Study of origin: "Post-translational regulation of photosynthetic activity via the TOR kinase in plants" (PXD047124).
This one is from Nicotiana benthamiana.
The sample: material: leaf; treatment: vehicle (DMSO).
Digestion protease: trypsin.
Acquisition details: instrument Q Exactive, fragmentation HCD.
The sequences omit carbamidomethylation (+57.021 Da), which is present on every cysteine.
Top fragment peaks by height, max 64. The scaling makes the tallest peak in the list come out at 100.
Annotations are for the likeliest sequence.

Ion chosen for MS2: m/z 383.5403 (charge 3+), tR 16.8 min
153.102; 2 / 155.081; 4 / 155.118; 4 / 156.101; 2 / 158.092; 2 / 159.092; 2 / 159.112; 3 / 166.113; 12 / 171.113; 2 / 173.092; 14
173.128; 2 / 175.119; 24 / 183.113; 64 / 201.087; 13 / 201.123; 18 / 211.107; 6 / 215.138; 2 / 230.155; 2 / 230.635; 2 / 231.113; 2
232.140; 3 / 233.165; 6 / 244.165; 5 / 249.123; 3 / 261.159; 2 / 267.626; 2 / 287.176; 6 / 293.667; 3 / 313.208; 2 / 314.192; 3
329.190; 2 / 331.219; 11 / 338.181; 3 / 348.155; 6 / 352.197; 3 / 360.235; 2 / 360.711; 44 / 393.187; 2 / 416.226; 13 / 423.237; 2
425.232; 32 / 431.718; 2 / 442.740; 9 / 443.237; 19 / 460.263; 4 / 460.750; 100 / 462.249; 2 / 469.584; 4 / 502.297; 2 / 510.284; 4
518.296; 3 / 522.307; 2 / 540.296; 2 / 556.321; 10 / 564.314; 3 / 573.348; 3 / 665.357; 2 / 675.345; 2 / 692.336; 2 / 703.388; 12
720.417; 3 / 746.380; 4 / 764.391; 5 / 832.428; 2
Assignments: y1 +R = 175.119, y2 +R = 331.219, y2 2+ = 166.113, y3 +E = 460.263, y3 2+ = 230.635, y4 +I = 573.348, y4 2+ = 287.176, y5 +F = 720.417, y5 2+ = 360.711, y6 2+ +E = 425.232, y7 2+ +A = 460.750, y8 2+ +V = 510.284, y1-NH3 = 158.092, y2-H2O = 313.208, y2-NH3 = 314.192, y3-NH3 = 443.237, y4-NH3 = 556.321, y5-NH3 = 703.388, y5-NH3 2+ = 352.197, y6-NH3 = 832.428, y6-H2O 2+ = 416.226, b2-H2O = 211.107, a2 = 201.123, int(VA) = 171.113, int(AE-CO) = 173.092, int(AE) = 201.087, int(FI-CO) = 233.165, int(FI) = 261.159, int(AEF) = 348.155
Leading candidate: EVAEFIERR (99%)
Modifications: none | Calculated mass: 1147.5986 Da | Mass error: +0.4 ppm | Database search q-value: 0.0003 | From protein: Glutamate--glyoxylate aminotransferase 2 (LOC104216677, A0A1U7VJI5) | Residues: 115-123 | Precursor neutral mass: 1147.599 Da